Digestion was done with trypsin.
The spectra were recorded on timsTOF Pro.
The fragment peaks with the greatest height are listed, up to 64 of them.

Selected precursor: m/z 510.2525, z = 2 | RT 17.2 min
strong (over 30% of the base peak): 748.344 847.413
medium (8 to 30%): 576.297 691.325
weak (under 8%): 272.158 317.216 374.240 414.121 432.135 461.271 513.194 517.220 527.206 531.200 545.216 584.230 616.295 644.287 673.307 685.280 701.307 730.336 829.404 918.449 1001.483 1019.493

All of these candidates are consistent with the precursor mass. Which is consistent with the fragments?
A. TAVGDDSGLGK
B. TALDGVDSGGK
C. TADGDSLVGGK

Candidate A.

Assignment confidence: firm
Peak annotations: 748.34 (y8) | 847.41 (y9) | 691.33 (y7) | 576.30 (y6) | 461.27 (y5) | 918.45 (y10) | 730.34 (y8-18) | 317.22 (y3) | 374.24 (y4) | 829.40 (y9-18) | 1019.49 (precursor) | 272.16 (b3) | 673.31 (y7-18) | 685.28 (b8-18)